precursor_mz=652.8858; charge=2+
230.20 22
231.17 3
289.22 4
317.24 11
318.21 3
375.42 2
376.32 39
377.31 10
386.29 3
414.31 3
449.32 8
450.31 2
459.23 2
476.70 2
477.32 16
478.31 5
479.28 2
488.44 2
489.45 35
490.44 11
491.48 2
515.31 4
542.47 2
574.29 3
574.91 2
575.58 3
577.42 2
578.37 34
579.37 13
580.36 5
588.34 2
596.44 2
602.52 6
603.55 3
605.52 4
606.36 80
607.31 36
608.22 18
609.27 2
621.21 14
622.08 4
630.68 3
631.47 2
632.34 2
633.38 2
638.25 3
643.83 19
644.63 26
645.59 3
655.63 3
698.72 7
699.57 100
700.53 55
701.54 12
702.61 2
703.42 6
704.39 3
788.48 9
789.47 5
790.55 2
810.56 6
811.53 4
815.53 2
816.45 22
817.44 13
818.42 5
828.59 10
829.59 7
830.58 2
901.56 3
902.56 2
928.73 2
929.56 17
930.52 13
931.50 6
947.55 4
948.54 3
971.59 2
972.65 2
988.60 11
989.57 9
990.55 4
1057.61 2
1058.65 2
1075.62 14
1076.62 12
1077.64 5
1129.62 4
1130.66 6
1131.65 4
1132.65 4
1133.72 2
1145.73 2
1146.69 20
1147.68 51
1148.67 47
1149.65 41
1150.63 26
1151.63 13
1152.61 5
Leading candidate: (+229.16)-SC(+57.02)EPILK(+229.16), 99%
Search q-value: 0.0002 | Protein match: Large ribosomal subunit protein uL22 (rplV, Q31L12) | Position in protein: 49-55 | Measured neutral mass: 1303.757 Da
Assigned peaks: y4 (699.57) | b3 (606.36) | y4+i (700.53) | y1 (376.32) | b3+i (607.31) | y2 (489.45) | a3 (578.37) | b5 (816.45) | parent-H2O^2 (643.83) | b6 (929.56) | b2 (477.32) | b5+i (817.44) | y6 (988.60) | b1 (317.24) | y2+i (490.44) | y1+i (377.31) | y5 (828.59) | a5 (788.48) | a2 (449.32) | y5+i (829.59) | b4 (703.42) | y5-H2O (810.56) | y3 (602.52) | b2+i (478.31) | a1 (289.22) | a6 (901.56) | b4+i (704.39) | y3+i (603.55) | b2-H2O (459.23) | y6-NH3 (971.59) | b3-H2O (588.34) | y6-NH3+i (972.65)

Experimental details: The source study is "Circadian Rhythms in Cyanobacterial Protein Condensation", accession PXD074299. The sample was taken from Synechococcus elongatus PCC 7942 = FACHB-805. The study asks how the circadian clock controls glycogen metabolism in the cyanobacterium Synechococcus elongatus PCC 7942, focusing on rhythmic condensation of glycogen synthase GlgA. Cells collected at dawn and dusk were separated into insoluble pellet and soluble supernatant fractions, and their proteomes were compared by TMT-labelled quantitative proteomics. Sample conditions: strain: PCC 7942; time: dusk; extract: insoluble pellet fraction. The digest was prepared with trypsin. The instrument in this experiment was Orbitrap Fusion Lumos; ions were fragmented by CID. Fragment m/z values are accurate only to about 0.5.